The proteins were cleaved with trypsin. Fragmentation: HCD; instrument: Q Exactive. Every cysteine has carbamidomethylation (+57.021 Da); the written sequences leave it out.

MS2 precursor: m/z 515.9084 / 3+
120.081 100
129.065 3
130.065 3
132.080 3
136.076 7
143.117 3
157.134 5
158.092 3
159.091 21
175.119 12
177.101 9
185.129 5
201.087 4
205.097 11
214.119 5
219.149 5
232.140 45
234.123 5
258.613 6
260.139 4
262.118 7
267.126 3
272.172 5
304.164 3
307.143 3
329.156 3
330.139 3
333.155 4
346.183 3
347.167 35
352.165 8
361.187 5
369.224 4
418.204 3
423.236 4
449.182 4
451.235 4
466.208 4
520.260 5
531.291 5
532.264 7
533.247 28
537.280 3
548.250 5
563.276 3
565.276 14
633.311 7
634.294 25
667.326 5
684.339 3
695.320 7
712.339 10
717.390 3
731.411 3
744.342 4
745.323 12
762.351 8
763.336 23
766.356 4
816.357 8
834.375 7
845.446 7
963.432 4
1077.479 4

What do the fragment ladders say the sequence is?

The precursor is at m/z 515.9084, its charge is 3+, and its neutral mass is 1544.703 Da.

y series (read from the C-terminus; start 19.018, water plus a proton):
y1 175.119: +156.101 = R
y2 232.140: +57.021 = G
y3 347.167: +115.027 = a mass that would fit D
y4 533.247: +186.080 = W
y5 634.294: +101.047 = T
y6 763.336: +129.042 = E
y7 834.375: +71.039 = A
Final y -> MH+: 711.34 = an unresolved gap

The b ladder begins at 1.007 (a proton) and is read from the N-terminus:
b2 205.097: +204.090 = tentatively F + G, order unknown
b3 352.165: +147.068 = F
b4 451.235: +99.070 = V
b5 565.276: +114.041 = N
b6 712.339: +147.063 = F

Sequence with mass gaps: [204.090]FVNFAETW[115.027]GR.

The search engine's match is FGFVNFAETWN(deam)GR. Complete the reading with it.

204.090 Da is FG, whose residues add up to 204.090.
115.027 Da is N(deam), whose residues add up to 115.027.
Total: 1544.705 Da calculated, 1544.703 Da from the precursor.

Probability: 99%
Peak labels: F immonium 120.081, y1-NH3 158.092, W immonium 159.091, y1 175.119, a2 177.101, internal-AE 201.087, b2 205.097, internal-VN 214.119, y2 232.140, internal-NF-CO 234.123, y4-NH3^2 258.613, internal-NF 262.118, y4^2 267.126, internal-GFV 304.164, y3-H2O 329.156, y3-NH3 330.139, internal-NFA 333.155, y3 347.167, b3 352.165, internal-FVN 361.187, a4 423.236, b4 451.235, y4 533.247, a5 537.280, y9^2 548.250, b5 565.276, y5 634.294, b6-NH3 695.320, b6 712.339, y6-H2O 745.323, y6 763.336, b7-NH3 766.356, y7-H2O 816.357, y7 834.375, y8-H2O 963.432, y9-H2O 1077.479